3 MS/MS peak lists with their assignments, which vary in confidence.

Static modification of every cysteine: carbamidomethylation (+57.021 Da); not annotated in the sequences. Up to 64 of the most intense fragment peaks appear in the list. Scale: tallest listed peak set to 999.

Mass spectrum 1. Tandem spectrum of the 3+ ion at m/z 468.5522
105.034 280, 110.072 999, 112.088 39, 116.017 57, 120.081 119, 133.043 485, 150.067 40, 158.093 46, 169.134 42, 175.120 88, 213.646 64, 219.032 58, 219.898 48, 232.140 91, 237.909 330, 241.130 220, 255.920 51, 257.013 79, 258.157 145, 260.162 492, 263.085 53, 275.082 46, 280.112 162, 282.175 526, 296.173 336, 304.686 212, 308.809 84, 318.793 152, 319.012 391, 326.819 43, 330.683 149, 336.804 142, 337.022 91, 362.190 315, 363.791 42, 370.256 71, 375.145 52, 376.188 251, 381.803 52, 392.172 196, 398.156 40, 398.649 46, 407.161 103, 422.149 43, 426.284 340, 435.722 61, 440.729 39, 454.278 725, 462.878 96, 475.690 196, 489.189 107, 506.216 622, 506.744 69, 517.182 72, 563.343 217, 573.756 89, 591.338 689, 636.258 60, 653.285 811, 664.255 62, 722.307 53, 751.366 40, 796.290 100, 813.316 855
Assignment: TRPVHCFNCGR, probability 99%
Calculated monoisotopic mass: 1402.6347 Da
Bonds covered: 8 of 10
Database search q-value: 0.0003
Peak identities: 110.072 (immonium H), 112.088 (immonium R-NH3), 120.081 (immonium F), 133.043 (immonium C(cam)), 158.093 (y1-NH3), 175.120 (y1), 232.140 (y2), 241.130 (b2-NH3), 258.157 (b2), 275.082 (internal NC), 296.173 (b5 2+), 375.145 (y3-NH3), 376.188 (b6 2+), 392.172 (y3), 398.649 (y6-NH3 2+), 407.161 (y6 2+), 422.149 (internal CFN), 426.284 (a4), 454.278 (b4), 462.878 (parent-NH3 3+), 475.690 (y7 2+), 489.189 (y4-NH3), 506.216 (y4), 506.744 (b8 2+), 563.343 (a5), 573.756 (y9 2+), 591.338 (b5), 636.258 (y5-NH3), 653.285 (y5), 751.366 (b6), 796.290 (y6-NH3), 813.316 (y6)

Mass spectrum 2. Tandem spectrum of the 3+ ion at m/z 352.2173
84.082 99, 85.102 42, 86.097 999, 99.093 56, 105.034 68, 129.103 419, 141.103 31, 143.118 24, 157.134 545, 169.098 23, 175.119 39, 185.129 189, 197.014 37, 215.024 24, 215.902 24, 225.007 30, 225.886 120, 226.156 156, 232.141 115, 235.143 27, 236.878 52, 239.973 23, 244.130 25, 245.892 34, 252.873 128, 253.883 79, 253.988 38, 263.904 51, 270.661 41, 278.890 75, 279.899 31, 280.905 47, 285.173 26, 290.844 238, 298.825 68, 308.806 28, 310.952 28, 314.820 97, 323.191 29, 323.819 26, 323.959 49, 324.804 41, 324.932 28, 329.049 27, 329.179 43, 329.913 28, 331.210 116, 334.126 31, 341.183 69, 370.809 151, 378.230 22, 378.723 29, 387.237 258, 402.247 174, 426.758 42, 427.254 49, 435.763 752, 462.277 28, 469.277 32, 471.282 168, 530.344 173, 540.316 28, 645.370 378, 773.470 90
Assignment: LAPKDKAVGR, probability 99%
Calculated monoisotopic mass: 1053.6295 Da
Bonds covered: 9 of 9
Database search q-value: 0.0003
Peak identities: 84.082 (immonium K-NH3), 86.097 (immonium L/I), 141.103 (internal AP-CO), 157.134 (a2), 169.098 (internal AP), 175.119 (y1), 185.129 (b2), 226.156 (internal PK), 232.141 (y2), 244.130 (internal KD), 290.844 (y8 3+), 323.191 (y6 2+), 331.210 (y3), 341.183 (internal PKD), 378.230 (y7-H2O 2+), 378.723 (y7-NH3 2+), 387.237 (y7 2+), 402.247 (y4), 426.758 (y8-H2O 2+), 427.254 (y8-NH3 2+), 435.763 (y8 2+), 462.277 (y9-H2O 2+), 469.277 (internal PKDK), 471.282 (y9 2+), 530.344 (y5), 540.316 (internal PKDKA), 645.370 (y6), 773.470 (y7)

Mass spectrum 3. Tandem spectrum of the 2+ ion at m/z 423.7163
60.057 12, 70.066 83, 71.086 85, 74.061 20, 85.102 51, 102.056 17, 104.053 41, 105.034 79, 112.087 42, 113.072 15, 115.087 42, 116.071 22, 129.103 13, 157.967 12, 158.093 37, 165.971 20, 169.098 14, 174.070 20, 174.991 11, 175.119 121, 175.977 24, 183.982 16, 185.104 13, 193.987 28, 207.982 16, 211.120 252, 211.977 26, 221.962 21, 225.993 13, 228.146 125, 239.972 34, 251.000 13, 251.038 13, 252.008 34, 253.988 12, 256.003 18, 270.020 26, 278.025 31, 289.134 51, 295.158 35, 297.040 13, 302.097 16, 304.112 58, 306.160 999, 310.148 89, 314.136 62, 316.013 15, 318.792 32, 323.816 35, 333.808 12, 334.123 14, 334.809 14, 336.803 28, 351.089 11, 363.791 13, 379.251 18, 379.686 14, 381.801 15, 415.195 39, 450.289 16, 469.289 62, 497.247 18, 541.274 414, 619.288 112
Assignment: ARPTDMR, probability 50%
Peak identities: 70.066 (immonium P), 74.061 (immonium T), 104.053 (immonium M), 112.087 (immonium R-NH3), 158.093 (y1-NH3), 175.119 (y1), 211.120 (b2-NH3), 228.146 (b2), 289.134 (y2-NH3), 306.160 (y2), 310.148 (y5 2+), 314.136 (internal PTD), 379.686 (y6-NH3 2+), 541.274 (b5), 619.288 (y5)

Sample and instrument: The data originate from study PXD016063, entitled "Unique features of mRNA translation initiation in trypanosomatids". The study's record names Leishmania tarentolae and Trypanosoma cruzi strain CL Brener. Digestion was done with trypsin. The experiment used Q Exactive as its mass spectrometer.